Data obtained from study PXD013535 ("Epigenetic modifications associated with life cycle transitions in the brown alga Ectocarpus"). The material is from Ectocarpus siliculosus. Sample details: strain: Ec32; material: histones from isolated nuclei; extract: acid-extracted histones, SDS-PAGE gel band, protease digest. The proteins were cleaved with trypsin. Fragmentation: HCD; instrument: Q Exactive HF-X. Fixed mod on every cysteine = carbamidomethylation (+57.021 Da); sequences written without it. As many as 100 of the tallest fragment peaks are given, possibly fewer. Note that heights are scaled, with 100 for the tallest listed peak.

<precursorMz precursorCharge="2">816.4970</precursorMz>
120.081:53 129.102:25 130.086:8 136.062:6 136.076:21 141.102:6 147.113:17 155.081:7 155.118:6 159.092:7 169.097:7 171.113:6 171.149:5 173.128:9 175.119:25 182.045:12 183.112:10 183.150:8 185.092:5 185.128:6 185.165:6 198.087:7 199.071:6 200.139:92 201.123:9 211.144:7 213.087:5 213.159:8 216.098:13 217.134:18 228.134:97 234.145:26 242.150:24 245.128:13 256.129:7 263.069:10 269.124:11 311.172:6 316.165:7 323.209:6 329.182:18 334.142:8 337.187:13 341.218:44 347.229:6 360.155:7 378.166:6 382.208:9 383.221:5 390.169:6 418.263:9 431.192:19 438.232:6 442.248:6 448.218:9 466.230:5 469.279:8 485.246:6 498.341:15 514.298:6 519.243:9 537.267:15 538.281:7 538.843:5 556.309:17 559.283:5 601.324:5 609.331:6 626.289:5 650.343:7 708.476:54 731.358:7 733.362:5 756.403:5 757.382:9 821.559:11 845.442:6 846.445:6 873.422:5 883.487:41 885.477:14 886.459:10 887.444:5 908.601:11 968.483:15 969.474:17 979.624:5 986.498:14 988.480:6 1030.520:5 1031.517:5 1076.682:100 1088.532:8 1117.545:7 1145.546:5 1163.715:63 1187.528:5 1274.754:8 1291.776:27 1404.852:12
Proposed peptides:
#1 NILQSPASLPLPILR (prob. 0.99)
Modified residues: none | Calculated monoisotopic mass: 1630.9770 Da | Precursor mass error: +1.5 ppm | Share of listed intensity explained: 52% | Backbone bonds with an ion: 10 of 14 | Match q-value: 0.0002 | Organism: Ectocarpus siliculosus | Order not shown by the fragments: N1-I2, P10-L11, P12-L14
Explained peaks: 141.102 is internal PA-CO | 169.097 is internal PA | 173.128 is internal SL-CO | 175.119 is y1 | 183.112 is internal SL-H2O | 183.150 is internal LP-CO | 185.092 is internal SP | 198.087 is internal QS-H2O | 200.139 is a2 | 201.123 is internal SL | 211.144 is internal LP | 216.098 is internal QS | 228.134 is b2 | 242.150 is internal LQ | 256.129 is internal SPA | 311.172 is internal LQS-H2O | 323.209 is b3-H2O | 329.182 is internal LQS | 341.218 is b3 | 469.279 is b4 | 498.341 is y4 | 538.843 is y10^2+ | 556.309 is b5 | 708.476 is y6 | 821.559 is y7 | 908.601 is y8 | 979.624 is y9 | 1076.682 is y10 | 1163.715 is y11 | 1274.754 is y12-NH3 | 1291.776 is y12 | 1404.852 is y13